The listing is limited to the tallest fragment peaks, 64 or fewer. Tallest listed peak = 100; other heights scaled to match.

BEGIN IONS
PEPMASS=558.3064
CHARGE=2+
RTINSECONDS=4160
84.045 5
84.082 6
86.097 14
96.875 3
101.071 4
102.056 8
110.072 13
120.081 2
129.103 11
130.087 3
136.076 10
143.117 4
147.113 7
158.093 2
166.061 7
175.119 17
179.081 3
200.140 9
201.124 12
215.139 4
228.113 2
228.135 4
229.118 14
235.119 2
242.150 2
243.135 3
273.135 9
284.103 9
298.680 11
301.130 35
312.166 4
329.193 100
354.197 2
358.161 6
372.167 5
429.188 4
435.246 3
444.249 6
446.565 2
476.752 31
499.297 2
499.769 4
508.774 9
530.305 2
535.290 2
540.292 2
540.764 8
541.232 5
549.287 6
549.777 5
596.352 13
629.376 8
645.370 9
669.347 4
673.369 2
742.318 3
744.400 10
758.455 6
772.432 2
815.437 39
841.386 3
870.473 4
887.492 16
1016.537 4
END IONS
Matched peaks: immonium E-H2O 84.05, immonium K-NH3 84.08, immonium L/I 86.10, immonium E 102.06, y1-NH3+ 158.09, y1+ 175.12, a2+ 201.12, b2+ 229.12, b3+ 358.16, y7-H2O++ 435.25, y7++ 444.25, y8-H2O++ 499.77, y8++ 508.77, y5+ 645.37, y6+ 758.46, y7-NH3+ 870.47, y7+ 887.49, y8+ 1016.54
Possible identities:
- VEEINDLKR	confident, 99%
Elemental formula: C47H82N14O17 | Monoisotopic mass: 1114.5982 Da | Explained intensity: 26% | Backbone bonds with an ion: 5 of 8 | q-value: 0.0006 | Observed mass: 1114.598 Da | Termini: one end was not made by the enzyme

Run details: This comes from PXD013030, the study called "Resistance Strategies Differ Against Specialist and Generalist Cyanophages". Experimental condition: organism: Synechococcus; treatment: cyanophage infection. The protein sample was treated with trypsin for digestion. Fragment spectra were generated by HCD and measured on Q Exactive.